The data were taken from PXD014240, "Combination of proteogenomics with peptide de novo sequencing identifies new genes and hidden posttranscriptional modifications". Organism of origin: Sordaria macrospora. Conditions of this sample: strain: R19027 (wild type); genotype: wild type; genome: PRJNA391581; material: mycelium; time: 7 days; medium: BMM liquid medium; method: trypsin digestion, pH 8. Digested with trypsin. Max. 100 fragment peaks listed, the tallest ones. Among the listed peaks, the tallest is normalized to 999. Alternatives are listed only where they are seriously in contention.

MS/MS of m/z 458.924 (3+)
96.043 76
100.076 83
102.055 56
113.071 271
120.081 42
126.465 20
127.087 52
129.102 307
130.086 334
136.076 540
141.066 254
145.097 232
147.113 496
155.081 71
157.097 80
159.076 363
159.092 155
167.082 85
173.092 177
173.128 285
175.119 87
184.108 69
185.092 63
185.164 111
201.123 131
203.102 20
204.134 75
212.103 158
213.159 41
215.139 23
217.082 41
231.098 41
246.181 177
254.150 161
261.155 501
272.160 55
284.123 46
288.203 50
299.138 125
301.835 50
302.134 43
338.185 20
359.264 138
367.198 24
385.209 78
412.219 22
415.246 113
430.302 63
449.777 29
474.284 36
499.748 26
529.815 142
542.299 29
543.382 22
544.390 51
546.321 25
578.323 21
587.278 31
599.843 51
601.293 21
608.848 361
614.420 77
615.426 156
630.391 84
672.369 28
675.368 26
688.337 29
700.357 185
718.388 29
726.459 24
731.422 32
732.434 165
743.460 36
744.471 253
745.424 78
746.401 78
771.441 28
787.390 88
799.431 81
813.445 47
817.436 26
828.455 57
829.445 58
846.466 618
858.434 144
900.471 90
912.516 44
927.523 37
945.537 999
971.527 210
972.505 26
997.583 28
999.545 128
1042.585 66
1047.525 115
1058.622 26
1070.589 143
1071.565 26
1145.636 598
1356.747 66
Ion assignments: 129.10 (y1-18), 130.09 (y1-17), 141.07 (b2-18), 145.10 (int. TA-28), 147.11 (y1), 155.08 (int. TA-18), 159.08 (b2), 173.09 (int. TA), 173.13 (int. SI-28), 185.16 (int. IV-28), 201.12 (int. SI), 212.10 (b3-18), 213.16 (int. IV), 217.08 (int. TD), 246.18 (y2), 254.15 (int. ASI-18), 272.16 (int. ASI), 299.14 (b4-18), 359.26 (y3), 412.22 (b5-18), 474.28 (y4), 499.75 (b10-18^2), 529.82 (y9^2), 599.84 (y11-18^2), 608.85 (y11^2), 630.39 (y5), 745.42 (y6), 828.46 (y7-18), 829.45 (y7-17), 846.47 (y7), 927.52 (y8-18), 945.54 (y8), 1058.62 (y9), 1145.64 (y10)
Match: GTASIVTDRDLVK (0.99)
Chemical formula: C58H103N17O21; Calculated monoisotopic mass: 1373.7514 Da; Explained intensity: 55%; Bond coverage: 11 of 12; From protein: General stress protein FMN-binding split barrel domain-containing protein (SMACR_00802, A0A8S8ZZU6); Organism: Sordaria macrospora; Precursor neutral mass: 1373.750 Da; Peptide ends: one end was not made by the enzyme; Residues the ladder does not order: G1-T2